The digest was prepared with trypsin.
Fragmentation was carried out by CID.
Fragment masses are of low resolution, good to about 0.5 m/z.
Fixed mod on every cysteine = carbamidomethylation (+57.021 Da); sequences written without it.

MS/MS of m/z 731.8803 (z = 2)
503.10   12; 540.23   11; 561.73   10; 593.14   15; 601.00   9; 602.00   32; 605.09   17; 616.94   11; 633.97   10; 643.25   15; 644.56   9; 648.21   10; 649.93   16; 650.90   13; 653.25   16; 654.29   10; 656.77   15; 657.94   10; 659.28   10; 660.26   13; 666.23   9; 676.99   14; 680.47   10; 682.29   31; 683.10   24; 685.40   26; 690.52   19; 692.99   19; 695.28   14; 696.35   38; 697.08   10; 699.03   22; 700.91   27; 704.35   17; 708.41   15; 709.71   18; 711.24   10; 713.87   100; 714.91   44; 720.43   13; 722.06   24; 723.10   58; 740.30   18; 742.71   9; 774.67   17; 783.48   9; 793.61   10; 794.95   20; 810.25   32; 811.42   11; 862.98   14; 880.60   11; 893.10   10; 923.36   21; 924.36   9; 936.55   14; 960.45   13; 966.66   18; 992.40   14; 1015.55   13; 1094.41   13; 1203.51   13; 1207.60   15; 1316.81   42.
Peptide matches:
1. AIAGAGVLSGYDQLQ - 0.99
Modified residues: none; Elemental formula: C64H103N17O22; Calculated monoisotopic mass: 1461.7464 Da; Share of listed intensity explained: 16%; Backbone bonds with an ion: 7 of 14; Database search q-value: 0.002; Neutral mass: 1461.746 Da
Assignments:
  503.10 y4
  666.23 y5
  810.25 y7
  923.36 y8
  1207.60 y12
  540.23 b7
  653.25 b8
  740.30 b9
  960.45 b11
  1203.51 b13
  648.21 y5-H2O
  811.42 y7+i
  924.36 y8+i